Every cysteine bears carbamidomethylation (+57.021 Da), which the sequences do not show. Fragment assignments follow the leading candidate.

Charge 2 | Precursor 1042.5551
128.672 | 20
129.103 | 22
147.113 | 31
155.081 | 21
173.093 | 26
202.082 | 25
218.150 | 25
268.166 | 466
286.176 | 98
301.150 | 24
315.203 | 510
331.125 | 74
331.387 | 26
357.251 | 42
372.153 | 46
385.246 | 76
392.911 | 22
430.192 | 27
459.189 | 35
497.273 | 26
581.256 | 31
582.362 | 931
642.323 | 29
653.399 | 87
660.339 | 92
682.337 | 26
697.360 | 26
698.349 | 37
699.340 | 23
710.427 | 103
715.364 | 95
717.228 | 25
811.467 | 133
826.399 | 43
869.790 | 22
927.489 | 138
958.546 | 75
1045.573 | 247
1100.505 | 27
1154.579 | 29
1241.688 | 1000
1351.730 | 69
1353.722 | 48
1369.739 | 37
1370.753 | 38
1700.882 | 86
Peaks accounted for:
y1: 147.113
y2: 218.150
y3: 315.203
y6: 582.362
y7: 653.399
y8: 710.427
y9: 811.467
y10: 958.546
y11: 1045.573
y13: 1241.688
y14: 1369.739
b2: 173.093
b3: 286.176
b4: 385.246
b7: 715.364
y1-H2O: 129.103
y14-H2O: 1351.730
b2-H2O: 155.081
b3-H2O: 268.166
b7-H2O: 697.360
b8-NH3: 826.399
a4: 357.251
int(SN): 202.082
int(VSN): 301.150
int(SNE): 331.125
int(NEQ): 372.153
int(VSNE): 430.192
y14 isotope: 1370.753
Suggested sequence: ATLVSNEQPVSFTGAPGLPAK - 99%
Formula: C93H150N24O30 | Monoisotopic mass: 2083.0950 Da | Intensity explained: 86% | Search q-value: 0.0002 | Protein match: Calcium channel flower (LOC113501107, A0A7E5WCP3) | Taxon: Trichoplusia ni | Precursor neutral mass: 2083.096 Da

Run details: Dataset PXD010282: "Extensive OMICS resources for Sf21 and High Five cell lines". Species listed for the study: Spodoptera frugiperda and Trichoplusia ni. Experimental condition: strain: High Five; material: cells; extract: tryptic peptides, high pH reversed-phase prefractionated; method: MaxQuant Andromeda peak list, HCD FTMS. For digestion, trypsin was used. Processing: isotope clusters collapsed and converted to charge 1; other peaks left as measured.